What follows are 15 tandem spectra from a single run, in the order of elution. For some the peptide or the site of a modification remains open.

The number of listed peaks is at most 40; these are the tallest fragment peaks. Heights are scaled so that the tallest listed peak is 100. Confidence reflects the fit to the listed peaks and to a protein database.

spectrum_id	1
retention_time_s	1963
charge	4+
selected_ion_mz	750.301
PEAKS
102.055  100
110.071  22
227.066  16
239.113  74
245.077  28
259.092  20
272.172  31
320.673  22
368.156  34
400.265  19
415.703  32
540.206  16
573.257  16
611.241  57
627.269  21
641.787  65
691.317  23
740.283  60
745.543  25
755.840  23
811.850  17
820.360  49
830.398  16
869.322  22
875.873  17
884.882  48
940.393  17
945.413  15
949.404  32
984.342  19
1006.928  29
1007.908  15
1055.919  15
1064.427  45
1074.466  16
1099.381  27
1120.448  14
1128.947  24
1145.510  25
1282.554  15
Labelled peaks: {"272.17": "y2 +PR", "400.27": "y3 +K", "830.40": "y7", "415.70": "y7²⁺", "945.41": "y8 +D", "1074.47": "y9 +E", "1145.51": "y10 +A", "573.26": "y10²⁺", "1282.55": "y11 +H", "641.79": "y11²⁺", "691.32": "y12²⁺ +V", "755.84": "y13²⁺ +E", "820.36": "y14²⁺ +E", "884.88": "y15²⁺ +E", "949.40": "y16²⁺ +E", "1006.93": "y17²⁺ +D", "1064.43": "y18²⁺ +D", "1128.95": "y19²⁺ +E", "239.11": "b2 +TH", "368.16": "b3 +E", "540.21": "b5 +N[Deamidated]G", "611.24": "b6 +A", "740.28": "b7 +E", "869.32": "b8 +E", "984.34": "b9 +D", "1099.38": "b10 +D", "320.67": "y5-H2O²⁺", "811.85": "y14-NH3²⁺", "875.87": "y15-H2O²⁺", "940.39": "y16-H2O²⁺", "1055.92": "y18-NH3²⁺", "1120.45": "y19-NH3²⁺", "745.54": "prec-NH3⁴⁺", "227.07": "int EN[Deamidated]-H2O", "245.08": "int EN[Deamidated]", "259.09": "int EE", "102.06": "E immonium", "110.07": "H immonium"}
Possible sequences:
1. THEN[Deamidated]GAEEDDEEEEVHAEDGDEEKPR picked at isotope +2 - 90%
PTMs: deamidation on N4
Chemical formula: C118H174N34O58
Order taken from the database: T1-H2, N4-G5, G20-E23, P25-R26

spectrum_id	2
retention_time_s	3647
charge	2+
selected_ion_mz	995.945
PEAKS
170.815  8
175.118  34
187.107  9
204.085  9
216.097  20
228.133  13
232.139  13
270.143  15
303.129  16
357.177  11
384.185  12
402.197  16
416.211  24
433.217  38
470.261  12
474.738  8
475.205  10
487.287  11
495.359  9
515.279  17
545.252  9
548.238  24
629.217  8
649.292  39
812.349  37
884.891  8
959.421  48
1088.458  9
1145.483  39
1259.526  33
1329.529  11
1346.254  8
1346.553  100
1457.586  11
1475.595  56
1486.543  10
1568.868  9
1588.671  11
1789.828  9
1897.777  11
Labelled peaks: {"175.12": "y1 +R", "232.14": "y2 +G", "433.22": "y4 +SN", "548.24": "y5 +D", "649.29": "y6 +T", "812.35": "y7 +Y", "959.42": "y8 +F", "1088.46": "y9 +E", "1145.48": "y10 +G", "1259.53": "y11 +N", "1346.55": "y12 +S", "1475.60": "y13 +E", "1588.67": "y14 +L", "187.11": "b2 +VS", "402.20": "b4 +TN", "515.28": "b5 +L", "1329.53": "y12-NH3", "1457.59": "y13-H2O", "270.14": "b3-H2O", "384.19": "b4-H2O", "487.29": "a5", "216.10": "int TN", "228.13": "int NL", "303.13": "int STN", "357.18": "int NLE", "416.21": "int STNL"}
Possible sequences:
1. VSTNLESNGEFYTDSNGR picked at isotope +1 - 99%
PTMs: none
Chemical formula: C82H124N24O34
Order taken from the database: V1-S2, T3-N4, S15-N16

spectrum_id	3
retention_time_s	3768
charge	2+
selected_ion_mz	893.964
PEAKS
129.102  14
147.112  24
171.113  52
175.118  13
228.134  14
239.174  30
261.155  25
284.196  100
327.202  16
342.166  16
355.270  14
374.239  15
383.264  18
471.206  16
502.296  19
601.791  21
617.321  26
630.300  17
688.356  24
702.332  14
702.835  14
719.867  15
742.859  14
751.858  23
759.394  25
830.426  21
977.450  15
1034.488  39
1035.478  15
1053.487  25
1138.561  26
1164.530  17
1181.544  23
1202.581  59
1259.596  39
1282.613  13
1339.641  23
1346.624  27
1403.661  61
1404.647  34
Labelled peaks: {"147.11": "y1 +K", "261.16": "y2 +N", "374.24": "y3 +L", "502.30": "y4 +Q", "617.32": "y5 +D", "688.36": "y6 +A", "759.39": "y7 +A", "830.43": "y8 +A", "977.45": "y9 +M[Oxidation]", "1034.49": "y10 +G", "1202.58": "y12 +PA", "601.79": "y12²⁺", "1259.60": "y13 +G", "630.30": "y13²⁺", "1346.62": "y14 +S", "1403.66": "y15 +G", "702.33": "y15²⁺", "751.86": "y16²⁺ +V", "171.11": "b2 +VA", "284.20": "b3 +I", "383.26": "b4 +V", "129.10": "y1-H2O", "719.87": "y16-CH4SO²⁺", "742.86": "y16-H2O²⁺", "355.27": "a4", "228.13": "int LN", "702.84": "y15²⁺ 13C"}
Possible sequences:
1. VAIVGSGPAGM[Oxidation]AAADQLNK picked at isotope +1 - 99%
PTMs: oxidation on M11
Chemical formula: C75H128N22O26S
Order taken from the database: V1-A2, P8-A9

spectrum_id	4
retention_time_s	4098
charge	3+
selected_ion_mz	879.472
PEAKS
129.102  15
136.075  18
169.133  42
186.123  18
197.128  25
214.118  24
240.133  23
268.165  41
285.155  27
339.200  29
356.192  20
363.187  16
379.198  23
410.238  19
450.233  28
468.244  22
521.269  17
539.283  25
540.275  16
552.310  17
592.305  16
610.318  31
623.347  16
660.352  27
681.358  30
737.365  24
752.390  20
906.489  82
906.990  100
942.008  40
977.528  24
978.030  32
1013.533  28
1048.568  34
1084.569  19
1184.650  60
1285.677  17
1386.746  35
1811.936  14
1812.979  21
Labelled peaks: {"363.19": "y3 +SEK", "660.35": "y6 +PTV", "1184.65": "y11", "1386.75": "y13 +TT", "906.49": "y18²⁺", "942.01": "y19²⁺ +A", "977.53": "y20²⁺ +A", "1048.57": "y22²⁺ +AA", "468.24": "b5", "539.28": "b6 +A", "610.32": "b7 +A", "681.36": "b8 +A", "752.39": "b9 +A", "129.10": "y1-H2O", "379.20": "b4-H2O", "450.23": "b5-H2O", "521.27": "b6-H2O", "592.31": "b7-H2O", "169.13": "int PV-CO", "197.13": "int PV", "214.12": "int AAA", "240.13": "int AAP", "268.17": "int APV", "285.16": "int AAAA", "339.20": "int APVA", "410.24": "int PVAAA", "906.99": "y18²⁺ 13C", "978.03": "y20²⁺ 13C"}
Possible sequences:
1. EAPVAAAAAAPAASVTTPVEAKPTVSEK picked at isotope +2 - 90%
PTMs: none
Chemical formula: C115H192N30O40
Order taken from the database: E1-A5, P11-V15, P18-K22, P23-V25, S26-K28

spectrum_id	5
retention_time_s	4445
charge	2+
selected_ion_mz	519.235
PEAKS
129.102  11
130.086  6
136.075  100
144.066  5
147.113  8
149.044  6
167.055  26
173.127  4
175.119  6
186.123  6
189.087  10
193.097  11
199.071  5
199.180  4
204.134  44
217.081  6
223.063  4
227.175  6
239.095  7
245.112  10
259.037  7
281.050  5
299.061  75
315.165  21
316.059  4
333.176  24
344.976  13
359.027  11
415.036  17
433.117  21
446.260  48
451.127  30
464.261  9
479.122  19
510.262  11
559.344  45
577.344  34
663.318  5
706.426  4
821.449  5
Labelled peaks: {"147.11": "y1 +K", "204.13": "y2 +G", "333.18": "y3 +E", "446.26": "y4 +L", "559.34": "y5 +I", "259.04": "b2 +C[Pyro-carbamidomethyl]D", "316.06": "b3 +G", "479.12": "b4 +Y", "129.10": "y1-H2O", "130.09": "y1-NH3", "186.12": "y2-H2O", "315.17": "y3-H2O", "451.13": "a4", "199.18": "int IL-CO", "227.18": "int IL", "136.08": "Y immonium"}
Possible sequences:
1. C[Pyro-carbamidomethyl]DGYILEGK - 75%
2. anything else - 25%

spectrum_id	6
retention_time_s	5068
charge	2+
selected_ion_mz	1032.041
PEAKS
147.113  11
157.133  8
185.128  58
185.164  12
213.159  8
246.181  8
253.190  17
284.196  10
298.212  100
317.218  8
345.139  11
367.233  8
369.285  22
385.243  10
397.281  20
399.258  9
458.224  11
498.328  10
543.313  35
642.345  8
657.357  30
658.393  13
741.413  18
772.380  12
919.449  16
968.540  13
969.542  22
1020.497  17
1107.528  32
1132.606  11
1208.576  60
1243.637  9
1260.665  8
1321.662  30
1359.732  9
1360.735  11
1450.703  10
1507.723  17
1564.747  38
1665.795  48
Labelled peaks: {"147.11": "y1 +K", "246.18": "y2 +V", "317.22": "y3 +A", "543.31": "y5 +PE", "657.36": "y6 +N", "772.38": "y7 +D", "919.45": "y8 +F", "1020.50": "y9 +T", "1107.53": "y10 +S", "1208.58": "y11 +T", "1321.66": "y12 +I", "1450.70": "y13 +E", "1507.72": "y14 +G", "1564.75": "y15 +G", "1665.80": "y16 +T", "185.13": "b2 +LA", "298.21": "b3 +L", "397.28": "b4 +V", "498.33": "b5 +T", "741.41": "b8 +GGE", "157.13": "a2", "369.29": "a4", "185.16": "int LV-CO", "213.16": "int LV", "284.20": "int ALV", "345.14": "int TGGE", "385.24": "int ALVT"}
Possible sequences:
1. LALVTGGEITSTFDNPEAVK picked at isotope +1 - 99%
PTMs: none
Chemical formula: C91H148N22O32
Order taken from the database: L1-A2, P16-E17

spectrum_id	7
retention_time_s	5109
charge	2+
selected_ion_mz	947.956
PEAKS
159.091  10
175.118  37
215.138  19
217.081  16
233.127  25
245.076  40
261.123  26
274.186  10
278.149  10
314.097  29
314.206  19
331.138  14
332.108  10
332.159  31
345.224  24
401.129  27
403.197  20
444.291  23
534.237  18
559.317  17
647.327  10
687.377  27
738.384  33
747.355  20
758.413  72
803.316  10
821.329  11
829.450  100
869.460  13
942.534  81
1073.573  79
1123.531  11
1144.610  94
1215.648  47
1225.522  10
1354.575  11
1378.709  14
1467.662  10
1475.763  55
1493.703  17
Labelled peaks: {"175.12": "y1 +R", "274.19": "y2 +V", "345.22": "y3 +A", "444.29": "y4 +V", "559.32": "y5 +D", "687.38": "y6 +Q", "758.41": "y7 +A", "829.45": "y8 +A", "942.53": "y9 +L", "1073.57": "y10 +M", "1144.61": "y11 +A", "1215.65": "y12 +A", "1378.71": "y13 +Y", "1475.76": "y14 +P", "738.38": "y14²⁺", "245.08": "b2 +DE", "332.11": "b3 +S", "821.33": "b8", "314.10": "b3-H2O", "401.13": "b4-H2O", "803.32": "b8-H2O", "217.08": "a2", "233.13": "int PY-CO", "261.12": "int PY", "332.16": "int PYA", "403.20": "int PYAA", "534.24": "int PYAAM"}
Possible sequences:
1. DESSPYAAMLAAQDVAVR picked at isotope +1 - 99%
PTMs: none
Chemical formula: C80H128N22O29S
Order taken from the database: D1-E2

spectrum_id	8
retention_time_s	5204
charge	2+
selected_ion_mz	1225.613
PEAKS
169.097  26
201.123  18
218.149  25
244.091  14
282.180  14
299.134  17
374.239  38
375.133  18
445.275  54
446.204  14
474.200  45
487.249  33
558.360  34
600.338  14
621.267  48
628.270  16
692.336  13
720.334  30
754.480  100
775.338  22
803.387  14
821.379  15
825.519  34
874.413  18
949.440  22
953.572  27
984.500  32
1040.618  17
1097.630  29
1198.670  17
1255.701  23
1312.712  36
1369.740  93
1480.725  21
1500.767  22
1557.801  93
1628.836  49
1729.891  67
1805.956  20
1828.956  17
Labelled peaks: {"218.15": "y2 +AK", "374.24": "y4 +GV", "445.28": "y5 +A", "558.36": "y6 +I", "754.48": "y8 +PV", "825.52": "y9 +A", "953.57": "y11 +GA", "1040.62": "y12 +S", "1097.63": "y13 +G", "1198.67": "y14 +T", "1255.70": "y15 +G", "1312.71": "y16 +G", "1369.74": "y17 +G", "1500.77": "y18 +M", "1557.80": "y19 +G", "1628.84": "y20 +A", "1729.89": "y21 +T", "1828.96": "y22 +V", "244.09": "b3 +GAD", "375.13": "b4 +M", "474.20": "b5 +V", "621.27": "b6 +F", "720.33": "b7 +V", "821.38": "b8 +T", "949.44": "b10 +AG", "201.12": "y2-NH3", "874.41": "b9-H2O", "446.20": "a5", "169.10": "int AP"}
Possible sequences:
1. GADMVFVTAGMGGGTGSGAAPVIAGVAK picked at isotope +1 - 99%
PTMs: none
Chemical formula: C105H173N29O34S2
Order taken from the database: G1-D3, G18-A19, P21-V22, G25-V26, A27-K28

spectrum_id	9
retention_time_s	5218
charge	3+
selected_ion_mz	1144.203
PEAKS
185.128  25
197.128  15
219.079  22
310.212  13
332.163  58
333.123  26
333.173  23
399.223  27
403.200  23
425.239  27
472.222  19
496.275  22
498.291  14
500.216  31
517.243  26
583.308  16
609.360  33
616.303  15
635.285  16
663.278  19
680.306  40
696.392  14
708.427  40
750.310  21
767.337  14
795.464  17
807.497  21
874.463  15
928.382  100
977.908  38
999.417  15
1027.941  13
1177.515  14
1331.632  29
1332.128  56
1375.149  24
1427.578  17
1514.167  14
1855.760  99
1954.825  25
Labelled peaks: {"333.17": "y3 +ADK", "999.42": "y9", "500.22": "y9²⁺", "1855.76": "y16", "928.38": "y16²⁺", "1954.83": "y17 +V", "977.91": "y17²⁺", "1331.63": "y24²⁺", "1375.15": "y25²⁺ +S", "185.13": "b2 +AL", "332.16": "b3 +M[Oxidation]", "403.20": "b4 +A", "517.24": "b5 +N", "680.31": "b6 +Y", "767.34": "b7 +S", "616.30": "b6-CH4SO", "663.28": "b6-NH3", "750.31": "b7-NH3", "197.13": "int PV", "219.08": "int M[Oxidation]A", "310.21": "int PVI", "333.12": "int M[Oxidation]AN", "399.22": "int VIDA", "425.24": "int PVID", "496.28": "int PVIDA", "609.36": "int PVIDAL", "1332.13": "y24²⁺ 13C"}
Possible sequences:
1. ALM[Oxidation]ANYSPVIDALVVPSEDYHQSEYTADADK picked at isotope +2 - 90%
PTMs: oxidation on M3
Chemical formula: C150H226N36O54S
Order taken from the database: A1-L2, P8-V14, P16-Q22, S23-D28, A29-K31

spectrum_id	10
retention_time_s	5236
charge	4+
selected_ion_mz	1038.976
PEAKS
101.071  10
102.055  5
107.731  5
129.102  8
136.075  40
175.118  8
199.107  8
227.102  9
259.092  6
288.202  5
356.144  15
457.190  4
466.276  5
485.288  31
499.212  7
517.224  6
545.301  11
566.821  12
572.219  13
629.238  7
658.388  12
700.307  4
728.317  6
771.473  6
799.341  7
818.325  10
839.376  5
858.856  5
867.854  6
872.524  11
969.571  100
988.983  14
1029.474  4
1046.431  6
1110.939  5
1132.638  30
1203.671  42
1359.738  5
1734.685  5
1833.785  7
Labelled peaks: {"175.12": "y1 +R", "288.20": "y2 +L", "545.30": "y4 +QE", "658.39": "y5 +L", "771.47": "y6 +L", "872.52": "y7 +T", "969.57": "y8 +P", "485.29": "y8²⁺", "1132.64": "y9 +Y", "566.82": "y9²⁺", "1203.67": "y10 +A", "517.22": "b5", "818.33": "b14²⁺", "867.85": "b15²⁺ +V", "1833.79": "b16 +V", "1046.43": "b18²⁺ +EE", "499.21": "b5-H2O", "858.86": "b15-H2O²⁺", "199.11": "int PT", "227.10": "int EP", "259.09": "int EE", "356.14": "int EEP", "457.19": "int PEET", "572.22": "int PEETN[Deamidated]", "629.24": "int PEETN[Deamidated]G", "101.07": "Q immonium", "102.06": "E immonium", "136.08": "Y immonium"}
Possible sequences:
1. ASQTETEEDEEEKEVVEEEPEETN[Deamidated]GVAYPTLLQELR picked at isotope +2 - 85%
2. anything else - 15%
PTMs: deamidation on N24
Chemical formula: C174H272N42O75
Order taken from the database: A1-E5, T6-E14, E19-V26, Q33-E34

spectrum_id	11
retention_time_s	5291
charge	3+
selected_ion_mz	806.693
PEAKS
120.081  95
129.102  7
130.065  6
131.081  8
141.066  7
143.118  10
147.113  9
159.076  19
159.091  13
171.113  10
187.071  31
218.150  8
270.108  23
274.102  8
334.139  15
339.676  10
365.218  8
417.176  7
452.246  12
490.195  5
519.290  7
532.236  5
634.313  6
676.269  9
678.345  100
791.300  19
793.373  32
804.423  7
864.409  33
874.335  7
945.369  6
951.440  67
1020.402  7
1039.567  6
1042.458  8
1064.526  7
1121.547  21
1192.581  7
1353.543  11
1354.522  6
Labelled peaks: {"147.11": "y1 +K", "218.15": "y2 +A", "365.22": "y3 +F", "452.25": "y4 +S", "678.35": "y6 +PE", "339.68": "y6²⁺", "793.37": "y7 +D", "864.41": "y8 +A", "951.44": "y9 +S", "1064.53": "y10 +L", "1121.55": "y11 +G", "1192.58": "y12 +A", "1042.46": "y20²⁺", "187.07": "b2 +GE", "334.14": "b3 +F", "1353.54": "b13", "129.10": "y1-H2O", "159.08": "a2", "143.12": "int GL-CO", "171.11": "int GL", "270.11": "int PGD", "274.10": "int SAD", "417.18": "int FPGD", "490.20": "int PGDYG", "532.24": "int PESFA", "676.27": "int PGDYGW", "120.08": "F immonium", "159.09": "W immonium"}
Possible sequences:
1. GEFPGDYGWDTAGLSADPESFAK picked at isotope +1 - 99%
PTMs: none
Chemical formula: C109H149N25O38
Order taken from the database: G1-E2, P4-T11, P18-E19

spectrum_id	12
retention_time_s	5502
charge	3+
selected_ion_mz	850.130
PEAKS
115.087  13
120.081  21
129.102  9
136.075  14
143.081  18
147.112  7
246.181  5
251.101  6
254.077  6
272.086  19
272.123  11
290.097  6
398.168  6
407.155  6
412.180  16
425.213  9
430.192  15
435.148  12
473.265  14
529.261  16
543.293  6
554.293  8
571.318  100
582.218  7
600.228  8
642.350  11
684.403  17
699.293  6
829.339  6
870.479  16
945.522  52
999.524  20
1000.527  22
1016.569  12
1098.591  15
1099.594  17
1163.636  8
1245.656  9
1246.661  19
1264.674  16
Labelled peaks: {"147.11": "y1 +K", "246.18": "y2 +V", "945.52": "y9", "473.27": "y9²⁺", "1016.57": "y10 +A", "1163.64": "y11 +F", "129.10": "y1-H2O", "999.52": "y10-NH3", "120.08": "F immonium", "1000.53": "y10-NH3 13C"}
Possible sequences:
1. VETGVIKPGMLVC[Carbamidomethyl]FAPTGLTTEVK picked at isotope +1 - 60%
2. anything else - 40%

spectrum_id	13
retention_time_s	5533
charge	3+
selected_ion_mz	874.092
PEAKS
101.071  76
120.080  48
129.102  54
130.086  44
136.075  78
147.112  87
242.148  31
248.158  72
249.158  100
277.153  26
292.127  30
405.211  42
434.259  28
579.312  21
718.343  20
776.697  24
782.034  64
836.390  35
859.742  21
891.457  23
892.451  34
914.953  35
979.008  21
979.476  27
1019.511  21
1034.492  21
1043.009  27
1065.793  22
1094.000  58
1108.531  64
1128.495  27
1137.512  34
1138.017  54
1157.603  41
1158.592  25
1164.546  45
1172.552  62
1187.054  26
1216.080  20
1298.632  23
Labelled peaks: {"147.11": "y1 +K", "248.16": "y2 +T", "434.26": "y4 +SV", "1157.60": "y11", "579.31": "y11²⁺", "1043.01": "y19²⁺", "1108.53": "y20²⁺ +M", "1172.55": "y21²⁺ +Q", "782.03": "y21³⁺", "836.39": "y22³⁺ +Y", "277.15": "b2 +LY", "405.21": "b3 +Q", "129.10": "y1-H2O", "130.09": "y1-NH3", "1034.49": "y19-NH3²⁺", "249.16": "a2", "292.13": "int YQ", "101.07": "Q immonium", "120.08": "F immonium", "136.08": "Y immonium"}
Possible sequences:
1. LYQMQETGTLLFPAINVNDSVTK and a calcium ion in place of two protons (+37.947 Da), position not fixed by the fragments - 40%
2. anything else - 60%

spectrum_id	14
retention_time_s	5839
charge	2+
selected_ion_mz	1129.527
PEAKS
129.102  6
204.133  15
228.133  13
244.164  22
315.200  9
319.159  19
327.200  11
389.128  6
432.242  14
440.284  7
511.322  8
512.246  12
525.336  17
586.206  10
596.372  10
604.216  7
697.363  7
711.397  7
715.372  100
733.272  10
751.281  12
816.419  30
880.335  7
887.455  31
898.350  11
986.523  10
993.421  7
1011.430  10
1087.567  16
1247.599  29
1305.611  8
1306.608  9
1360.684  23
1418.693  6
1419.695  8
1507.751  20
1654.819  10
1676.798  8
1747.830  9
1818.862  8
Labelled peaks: {"204.13": "y2 +GK", "319.16": "y3 +D", "432.24": "y4 +L", "715.37": "y6 +PW", "816.42": "y7 +T", "887.46": "y8 +A", "986.52": "y9 +V", "1087.57": "y10 +T", "1247.60": "y11 +C[Carbamidomethyl]", "1360.68": "y12 +L", "1507.75": "y13 +F", "1654.82": "y14 +F", "389.13": "b4", "604.22": "b6 +SQ", "751.28": "b7 +F", "898.35": "b8 +F", "1011.43": "b9 +L", "129.10": "y1-H2O", "697.36": "y6-H2O", "586.21": "b6-H2O", "733.27": "b7-H2O", "880.34": "b8-H2O", "993.42": "b9-H2O", "512.25": "int PWLD"}
Possible sequences:
1. DTN[Deamidated]GSQFFLC[Carbamidomethyl]TVATPWLDGK - 95%
PTMs: deamidation on N3 and carbamidomethylation on C10
Chemical formula: C101H148N24O33S
Order taken from the database: D1-G4, S5-Q6, P15-W16, G19-K20

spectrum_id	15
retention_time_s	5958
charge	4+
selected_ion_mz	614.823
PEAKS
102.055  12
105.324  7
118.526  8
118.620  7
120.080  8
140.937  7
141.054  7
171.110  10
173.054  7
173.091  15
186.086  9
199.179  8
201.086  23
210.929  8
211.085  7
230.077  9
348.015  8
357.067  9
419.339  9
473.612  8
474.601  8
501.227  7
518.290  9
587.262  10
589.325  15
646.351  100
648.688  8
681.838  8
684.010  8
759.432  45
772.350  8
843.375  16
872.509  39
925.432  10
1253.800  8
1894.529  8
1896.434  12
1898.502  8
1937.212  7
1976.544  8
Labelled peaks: {"518.29": "y4", "589.33": "y5 +A", "646.35": "y6 +G", "759.43": "y7 +L", "872.51": "y8 +L", "201.09": "b2 +AE", "587.26": "b6", "772.35": "b8 +AN", "843.38": "b9 +A", "925.43": "b10-NH3", "173.09": "a2", "171.11": "int VA", "173.05": "int DG", "186.09": "int AN", "102.06": "E immonium"}
Possible sequences:
1. AEATDVANAVLDGADGILLGAETLR picked at isotope +1 - 90%
PTMs: none
Chemical formula: C104H175N29O39
Order taken from the database: A1-E2, A3-V6, A7-N8, V10-I17, E22-R25

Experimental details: Sample from Marchantia polymorpha. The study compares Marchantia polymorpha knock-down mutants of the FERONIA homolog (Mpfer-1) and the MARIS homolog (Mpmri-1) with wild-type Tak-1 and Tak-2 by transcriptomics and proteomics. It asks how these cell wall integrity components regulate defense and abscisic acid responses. Experimental condition: run type: fraction series; material: thallus with rhizoids; pooled conditions: Tak-1, Tak-2, Mpfer-1, Mpmri-1; extract: strong cation exchange fractionation; fraction: SCX fraction 5. Peptides were generated by digestion with trypsin. Instrument used: Q Exactive Plus. Fragmentation used: HCD.